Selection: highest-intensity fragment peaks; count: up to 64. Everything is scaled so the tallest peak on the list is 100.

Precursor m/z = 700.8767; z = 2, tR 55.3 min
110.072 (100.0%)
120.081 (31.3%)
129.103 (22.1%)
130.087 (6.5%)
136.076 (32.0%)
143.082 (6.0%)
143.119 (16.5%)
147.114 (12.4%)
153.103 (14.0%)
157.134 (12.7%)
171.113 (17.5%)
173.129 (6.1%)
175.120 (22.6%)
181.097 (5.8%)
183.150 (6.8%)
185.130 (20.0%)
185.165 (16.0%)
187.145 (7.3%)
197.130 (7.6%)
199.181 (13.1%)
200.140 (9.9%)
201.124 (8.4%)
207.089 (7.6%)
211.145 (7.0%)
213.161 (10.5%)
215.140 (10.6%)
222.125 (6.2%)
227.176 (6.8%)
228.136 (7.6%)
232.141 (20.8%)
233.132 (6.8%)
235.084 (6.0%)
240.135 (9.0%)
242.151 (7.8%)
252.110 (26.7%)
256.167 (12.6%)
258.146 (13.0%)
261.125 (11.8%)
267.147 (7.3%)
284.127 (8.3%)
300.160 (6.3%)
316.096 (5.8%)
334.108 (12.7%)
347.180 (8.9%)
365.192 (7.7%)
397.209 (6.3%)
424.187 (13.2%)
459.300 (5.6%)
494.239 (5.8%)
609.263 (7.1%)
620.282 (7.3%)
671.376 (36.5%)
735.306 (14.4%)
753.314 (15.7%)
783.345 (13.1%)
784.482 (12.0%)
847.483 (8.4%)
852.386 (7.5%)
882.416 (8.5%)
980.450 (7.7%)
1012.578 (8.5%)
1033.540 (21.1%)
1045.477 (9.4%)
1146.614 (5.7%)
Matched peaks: y(1) at 147.114, y(4) at 459.300, y(6) at 671.376, y(9) at 1012.578, b(2) at 171.113, b(3) at 258.146, y(1)-H2O at 129.103, y(1)-NH3 at 130.087, b(2)-H2O at 153.103, b(3)-H2O at 240.135, a(2) at 143.119
ID: VASMDIIPDALQK
Estimated probability: 99%
Mods: none; Mass error: +0.5 ppm; Bonds covered: 6 of 12; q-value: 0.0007; Observed mass: 1399.739 Da

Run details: The proteins underwent trypsin digestion. Fragmentation mode: HCD.